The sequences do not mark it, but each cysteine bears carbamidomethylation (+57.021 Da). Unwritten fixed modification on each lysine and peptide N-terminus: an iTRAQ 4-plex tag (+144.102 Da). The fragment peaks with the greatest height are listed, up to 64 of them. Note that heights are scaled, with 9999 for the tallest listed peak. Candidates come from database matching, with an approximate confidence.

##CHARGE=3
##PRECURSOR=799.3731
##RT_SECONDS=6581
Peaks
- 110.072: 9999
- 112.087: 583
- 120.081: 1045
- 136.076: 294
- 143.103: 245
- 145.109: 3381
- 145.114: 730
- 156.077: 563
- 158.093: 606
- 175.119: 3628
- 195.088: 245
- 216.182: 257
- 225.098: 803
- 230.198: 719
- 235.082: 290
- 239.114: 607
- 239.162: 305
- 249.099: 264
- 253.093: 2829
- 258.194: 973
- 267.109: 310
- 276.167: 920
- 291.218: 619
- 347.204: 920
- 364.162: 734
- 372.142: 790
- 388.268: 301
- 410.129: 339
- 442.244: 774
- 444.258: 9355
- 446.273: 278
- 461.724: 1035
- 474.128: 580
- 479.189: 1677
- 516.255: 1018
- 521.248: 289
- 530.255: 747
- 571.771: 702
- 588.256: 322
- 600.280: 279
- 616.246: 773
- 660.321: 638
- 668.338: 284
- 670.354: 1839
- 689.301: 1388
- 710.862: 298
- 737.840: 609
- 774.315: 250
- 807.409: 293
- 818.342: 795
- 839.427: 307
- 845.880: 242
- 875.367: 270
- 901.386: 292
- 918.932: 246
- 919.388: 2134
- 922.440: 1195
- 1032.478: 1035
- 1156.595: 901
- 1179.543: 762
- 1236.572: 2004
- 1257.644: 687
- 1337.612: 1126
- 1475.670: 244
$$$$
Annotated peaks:
m/z 110.072: H immonium
m/z 444.258: b3
m/z 175.119: y1
m/z 145.109: whole tag
m/z 253.093: int HD
m/z 919.388: y7
m/z 1236.572: y10
m/z 670.354: b5
m/z 479.189: int DPEH
m/z 689.301: y5
m/z 922.440: b7
m/z 1337.612: y11
m/z 120.081: F immonium
m/z 461.724: b7++
m/z 1032.478: y8
m/z 258.194: b1
m/z 347.204: y3
m/z 276.167: y2
m/z 225.098: int HD-CO
m/z 818.342: y6
m/z 616.246: int PEHDH
m/z 1179.543: y9
m/z 530.255: b8++
m/z 364.162: int PEH
m/z 230.198: a1
m/z 571.771: b9-H2O++
m/z 737.840: y12++
m/z 239.114: int HT
m/z 158.093: y1-NH3
m/z 112.087: R-NH3 immonium
m/z 474.128: int TEY[Phospho]
m/z 267.109: int EH
m/z 136.076: Y immonium
m/z 807.409: b6
m/z 901.386: y7-H2O
m/z 521.248: b8-H2O++
m/z 600.280: b10-H2O++
m/z 446.273: y4
m/z 249.099: int EH-H2O
Suggested sequence: IADPEHDHTGFLTEY[Phospho]VATR
ID confidence: 0.99
Mods: phosphorylation on Y15
Molecular formula: C100[13C]3H155N27[15N]O36P
Bond coverage: 16 of 18
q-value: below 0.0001
From protein: Mitogen-activated protein kinase 3 (Mapk3, Q63844)
Residues: 191-209
Stretches of unproven order: A2-D3, P4-E5

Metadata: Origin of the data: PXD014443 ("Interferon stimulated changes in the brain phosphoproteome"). Sample source (organism): Mus musculus. Urea/thiourea lysis, reduction/alkylation, trypsin digestion, 4-plex iTRAQ labelling, phosphopeptide enrichment into single, multi and non-phosphorylated pools, offline HILIC fractionation (10 fractions), DDA on Q Exactive Plus. Recorded for this sample: material: primary astrocytes; extract: singly phosphorylated peptides; fraction: 2. Enzymatic digestion was performed using trypsin.